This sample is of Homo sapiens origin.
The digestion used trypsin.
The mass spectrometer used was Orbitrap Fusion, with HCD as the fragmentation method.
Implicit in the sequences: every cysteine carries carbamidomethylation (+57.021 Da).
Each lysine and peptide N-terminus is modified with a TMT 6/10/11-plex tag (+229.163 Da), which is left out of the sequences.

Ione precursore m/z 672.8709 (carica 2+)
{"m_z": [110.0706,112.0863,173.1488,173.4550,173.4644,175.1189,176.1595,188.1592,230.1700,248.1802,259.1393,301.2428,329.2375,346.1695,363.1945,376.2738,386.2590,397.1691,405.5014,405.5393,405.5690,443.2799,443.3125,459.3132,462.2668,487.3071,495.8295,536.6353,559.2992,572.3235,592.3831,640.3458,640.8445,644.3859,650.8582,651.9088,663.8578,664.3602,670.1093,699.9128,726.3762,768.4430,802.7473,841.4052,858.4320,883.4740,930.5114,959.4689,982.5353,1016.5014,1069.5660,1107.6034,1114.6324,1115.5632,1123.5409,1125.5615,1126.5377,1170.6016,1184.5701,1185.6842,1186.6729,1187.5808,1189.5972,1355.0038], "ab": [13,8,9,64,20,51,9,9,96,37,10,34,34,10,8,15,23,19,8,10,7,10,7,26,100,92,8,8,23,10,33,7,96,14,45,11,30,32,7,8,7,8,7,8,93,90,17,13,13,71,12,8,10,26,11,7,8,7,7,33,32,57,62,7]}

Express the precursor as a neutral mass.
The m/z less the proton mass (1.00728), all multiplied by 2, is 1343.727 Da.

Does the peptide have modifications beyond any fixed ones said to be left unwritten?
No modifications to list.

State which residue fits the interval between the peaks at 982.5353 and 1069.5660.
The difference is 87.0307, which corresponds to serine (S), residue mass 87.0320.

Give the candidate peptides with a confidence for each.
VGTPPSDVSTR
Confidence: near certain

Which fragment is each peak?
175.1189: y1; 363.1945: y3; 462.2668: y4; 858.4320: y8; 959.4689: y9; 1016.5014: y10; 329.2375: b1; 386.2590: b2; 487.3071: b3; 768.4430: b6; 883.4740: b7; 982.5353: b8; 1069.5660: b9; 1170.6016: b10; 259.1393: y2-17; 346.1695: y3-17; 841.4052: y8-17; 301.2428: a1; 459.3132: a3; 663.8578: p-18^2+; 664.3602: p-17^2+; 397.1691: internal-PPSD; 112.0863: Imm-R-17; 230.1700: whole tag

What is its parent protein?
Protein FAM170A (FAM170A, A1A519), residues 169 to 179.

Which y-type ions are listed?
y1, y3, y4, y8, y9 and y10.

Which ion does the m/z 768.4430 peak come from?
m/z: 768.4430 | Ion: b6 | Description: the first 6 residues (VGTPPS), charge 1+

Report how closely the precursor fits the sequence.
From the calculated m/z, 672.8697, an error of +1.8 ppm follows.